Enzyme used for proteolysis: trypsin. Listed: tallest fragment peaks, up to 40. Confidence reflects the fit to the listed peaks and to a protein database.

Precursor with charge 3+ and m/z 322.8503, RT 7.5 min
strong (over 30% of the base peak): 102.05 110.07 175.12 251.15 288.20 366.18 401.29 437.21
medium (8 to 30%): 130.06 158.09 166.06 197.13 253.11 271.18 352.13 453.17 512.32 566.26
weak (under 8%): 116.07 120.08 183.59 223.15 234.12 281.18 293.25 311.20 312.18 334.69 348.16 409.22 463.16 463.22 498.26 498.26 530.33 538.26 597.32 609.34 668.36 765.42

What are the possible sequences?
IHDAELLR (high, 99%)

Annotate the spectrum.
  102.05 imm E
  110.07 imm H
  158.09 y1-NH3+
  175.12 y1+
  183.59 b3++
  223.15 a2+
  251.15 b2+
  271.18 y2-NH3+
  288.20 y2+
  348.16 b3-H2O+
  366.18 b3+
  401.29 y3+
  409.22 a4+
  437.21 b4+
  453.17 internal-HDAE
  512.32 y4-H2O+
  530.33 y4+
  538.26 a5+
  566.26 b5+

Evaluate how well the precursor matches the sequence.
The theoretical value, m/z 322.8504, yields a relative error of -0.4 ppm.

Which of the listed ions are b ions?
b2, b3, b4 and b5.

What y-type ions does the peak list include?
y1, y2, y3 and y4.